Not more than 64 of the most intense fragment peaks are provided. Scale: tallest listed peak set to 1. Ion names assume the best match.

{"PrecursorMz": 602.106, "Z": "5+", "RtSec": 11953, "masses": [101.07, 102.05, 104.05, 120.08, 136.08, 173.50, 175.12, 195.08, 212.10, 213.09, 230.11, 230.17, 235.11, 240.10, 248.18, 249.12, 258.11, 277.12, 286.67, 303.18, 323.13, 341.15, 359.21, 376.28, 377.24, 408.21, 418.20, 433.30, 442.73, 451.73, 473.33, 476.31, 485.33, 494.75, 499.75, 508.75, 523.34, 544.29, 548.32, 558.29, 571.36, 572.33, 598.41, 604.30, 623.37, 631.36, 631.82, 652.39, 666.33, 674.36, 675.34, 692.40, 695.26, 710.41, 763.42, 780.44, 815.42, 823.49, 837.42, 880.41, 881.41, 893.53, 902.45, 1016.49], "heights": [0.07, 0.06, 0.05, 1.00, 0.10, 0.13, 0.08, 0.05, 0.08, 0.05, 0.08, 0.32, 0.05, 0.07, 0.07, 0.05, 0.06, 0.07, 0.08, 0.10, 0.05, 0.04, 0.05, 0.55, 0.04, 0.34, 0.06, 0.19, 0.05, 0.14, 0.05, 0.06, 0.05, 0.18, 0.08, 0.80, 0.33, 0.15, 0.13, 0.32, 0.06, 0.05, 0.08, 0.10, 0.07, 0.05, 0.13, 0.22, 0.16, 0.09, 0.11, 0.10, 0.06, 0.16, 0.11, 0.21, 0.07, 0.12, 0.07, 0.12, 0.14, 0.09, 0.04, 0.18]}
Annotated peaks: y1+ +K(+229.16) (376.28); y2+ +F (523.34); y3+ +E (652.39); y4+ +Q (780.44); y5+ +I (893.53); b3+ +(+229.16)-RAD (572.33); b3++ (286.67); b6+ +GAN(+0.98) (815.42); b6++ (408.21); b7+ +S (902.45); b7++ (451.73); b8+ +N (1016.49); b8++ (508.75); b9++ +V (558.29); b10++ +F (631.82); b11++ +S (675.34); y4-NH3+ (763.42); b7-H2O++ (442.73); b8-H2O++ (499.75); b11-H2O++ (666.33); internal QT-H2O (212.10); internal QT (230.11); internal FS (235.11); internal EQ-H2O (240.10); internal FE-CO (249.12); internal EQ (258.11); internal FE (277.12); immonium Q (101.07); immonium E (102.05); immonium M (104.05); immonium F (120.08); cleaved tag (230.17)
Shortlist:
  (+229.16)-RADGAN(+0.98)SNVFSMFEQTQIQEFK(+229.16) | 95%
Share of listed intensity explained: 68%
Bonds covered: 12 of 21
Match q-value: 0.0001
Source protein: MYL2 (MYL2, Q8MHY0)
Position in protein: 9-30
Order not shown by the fragments: R1-D3, G4-N6, M12-Q17

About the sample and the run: The sample was prepared from Sus scrofa domesticus. Sample conditions: strain: Large White; material: myocardial tissue. Protease: trypsin. Fragmentation by HCD; spectra measured on Orbitrap Fusion.